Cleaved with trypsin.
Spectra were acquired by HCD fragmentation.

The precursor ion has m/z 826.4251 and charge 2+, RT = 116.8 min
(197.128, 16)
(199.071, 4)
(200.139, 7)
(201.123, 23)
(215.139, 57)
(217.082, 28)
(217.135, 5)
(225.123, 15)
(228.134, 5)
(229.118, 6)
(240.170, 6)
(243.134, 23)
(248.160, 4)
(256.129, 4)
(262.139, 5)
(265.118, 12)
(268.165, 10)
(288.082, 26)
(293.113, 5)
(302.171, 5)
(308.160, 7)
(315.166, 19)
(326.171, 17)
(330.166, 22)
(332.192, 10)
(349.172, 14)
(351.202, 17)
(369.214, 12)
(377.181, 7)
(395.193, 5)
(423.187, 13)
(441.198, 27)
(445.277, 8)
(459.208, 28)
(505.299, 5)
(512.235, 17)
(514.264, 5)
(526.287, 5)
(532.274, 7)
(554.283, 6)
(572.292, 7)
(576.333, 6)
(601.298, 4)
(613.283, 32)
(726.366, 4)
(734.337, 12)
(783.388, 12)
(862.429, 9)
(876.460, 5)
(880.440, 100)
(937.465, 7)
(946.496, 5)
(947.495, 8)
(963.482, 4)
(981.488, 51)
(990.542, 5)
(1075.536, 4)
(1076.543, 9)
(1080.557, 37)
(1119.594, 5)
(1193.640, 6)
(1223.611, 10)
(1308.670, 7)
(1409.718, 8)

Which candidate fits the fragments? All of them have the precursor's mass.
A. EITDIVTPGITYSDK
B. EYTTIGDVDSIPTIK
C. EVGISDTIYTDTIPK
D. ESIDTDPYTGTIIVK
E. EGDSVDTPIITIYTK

A

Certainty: 0.99
Peak labels: 199.071 -> internal TD-H2O | 215.139 -> a2 | 217.082 -> internal TD | 225.123 -> b2-H2O | 229.118 -> internal DI | 243.134 -> b2 | 256.129 -> internal TPG | 262.139 -> y2 | 265.118 -> internal TY | 268.165 -> internal PGI | 326.171 -> b3-H2O | 330.166 -> internal ITD | 349.172 -> y3 | 369.214 -> internal TPGI | 441.198 -> b4-H2O | 459.208 -> b4 | 512.235 -> y4 | 532.274 -> internal PGITY | 554.283 -> b5-H2O | 572.292 -> b5 | 613.283 -> y5 | 726.366 -> y6 | 783.388 -> y7 | 862.429 -> y8-H2O | 880.440 -> y8 | 963.482 -> y9-H2O | 981.488 -> y9 | 1080.557 -> y10 | 1193.640 -> y11 | 1308.670 -> y12 | 1409.718 -> y13
Probably mixed in: SLNLFEANTSQIGQK, charge 2, m/z 825.43; its peaks: 201.123 -> b2 | 315.166 -> b3 | 332.192 -> y3 | 445.277 -> y4 | 946.496 -> y9 | 1075.536 -> y10